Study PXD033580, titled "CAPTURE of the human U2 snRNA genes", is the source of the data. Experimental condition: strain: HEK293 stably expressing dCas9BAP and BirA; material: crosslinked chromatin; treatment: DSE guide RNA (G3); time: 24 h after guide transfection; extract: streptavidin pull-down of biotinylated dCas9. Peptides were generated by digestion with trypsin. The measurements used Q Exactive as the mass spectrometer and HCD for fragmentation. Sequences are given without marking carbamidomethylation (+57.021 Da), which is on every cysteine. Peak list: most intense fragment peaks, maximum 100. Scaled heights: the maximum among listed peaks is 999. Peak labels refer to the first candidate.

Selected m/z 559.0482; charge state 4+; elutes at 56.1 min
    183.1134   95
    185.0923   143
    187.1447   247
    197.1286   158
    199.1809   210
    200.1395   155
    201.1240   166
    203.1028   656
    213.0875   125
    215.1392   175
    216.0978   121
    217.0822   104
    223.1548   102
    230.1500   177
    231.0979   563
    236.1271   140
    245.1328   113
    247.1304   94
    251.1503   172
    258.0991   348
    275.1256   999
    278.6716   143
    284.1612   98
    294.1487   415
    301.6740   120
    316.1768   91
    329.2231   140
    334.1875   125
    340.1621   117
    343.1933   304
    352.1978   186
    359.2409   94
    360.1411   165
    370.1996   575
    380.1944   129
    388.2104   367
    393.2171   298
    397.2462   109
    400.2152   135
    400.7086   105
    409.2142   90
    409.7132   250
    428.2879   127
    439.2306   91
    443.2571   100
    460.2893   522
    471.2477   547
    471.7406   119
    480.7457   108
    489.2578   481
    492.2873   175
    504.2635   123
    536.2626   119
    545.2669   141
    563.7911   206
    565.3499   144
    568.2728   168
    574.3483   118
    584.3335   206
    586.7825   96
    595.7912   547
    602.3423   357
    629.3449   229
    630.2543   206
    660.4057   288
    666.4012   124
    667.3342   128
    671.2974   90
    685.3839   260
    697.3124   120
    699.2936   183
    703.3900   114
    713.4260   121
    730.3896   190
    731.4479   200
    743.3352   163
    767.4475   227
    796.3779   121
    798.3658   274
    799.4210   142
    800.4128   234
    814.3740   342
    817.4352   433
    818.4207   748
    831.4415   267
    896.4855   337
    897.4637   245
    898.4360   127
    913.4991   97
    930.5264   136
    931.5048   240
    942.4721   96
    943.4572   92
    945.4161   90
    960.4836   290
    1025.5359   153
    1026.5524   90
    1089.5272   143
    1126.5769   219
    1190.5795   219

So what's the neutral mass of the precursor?
2232.164 Da, calculated as (m/z − 1.00728) × 4.

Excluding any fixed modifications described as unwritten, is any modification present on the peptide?
Yes, the peptide has oxidation on M18.

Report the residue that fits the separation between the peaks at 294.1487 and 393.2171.
Here the gap is 99.0684, a match for valine (V) with its residue mass of 99.0684.

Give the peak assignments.
185.09 int. TT-H2O
187.14 int. IT-CO
197.13 int. IT-H2O
203.10 int. TT
213.09 int. TE-H2O
215.14 int. IT
216.10 int. TN
223.15 int. HI-CO
230.15 y2-CH4SO+
231.10 int. TE
236.13 b4-H2O++
245.13 b4++
247.13 a2+
251.15 int. HI
275.13 b2+
294.15 y2+
301.67 b5++
340.16 int. TTH
343.19 b6-H2O++
352.20 b6++
360.14 int. TEE
370.20 b3-H2O+
388.21 b3+
393.22 y3+
400.22 b7-H2O++
400.71 b7-NH3++
428.29 y4-CH4SO+
439.23 int. TTHV
471.25 b4-H2O+
471.74 y8-H2O++
480.75 y8++
489.26 b4+
492.29 y4+
536.26 y9-H2O++
545.27 y9++
563.79 y10-CH4SO++
565.35 y5-CH4SO+
574.35 a5+
584.33 b5-H2O+
586.78 y10-H2O++
595.79 y10++
602.34 b5+
629.34 y5+
685.38 b6-H2O+
703.39 b6+
730.39 y6+
767.45 y7-CH4SO+
799.42 b7-H2O+
800.41 b7-NH3+
817.44 b7+
831.44 y7+
896.49 y8-CH4SO+
913.50 b8-NH3+
942.47 y8-H2O+
943.46 y8-NH3+
960.48 y8+
1089.53 y9+
1126.58 y10-CH4SO+
1190.58 y10+

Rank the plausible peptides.
HHITLTNLITEETTHVVM[Oxidation]K
Probability correct: 99%

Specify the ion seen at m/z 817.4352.
The peak at m/z 817.4352 is the ion b7+, which here means the first 7 residues (HHITLTN), charge 1+.

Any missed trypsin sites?
Zero missed sites.

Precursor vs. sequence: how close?
The expected m/z is 559.0466, making the error +2.9 ppm.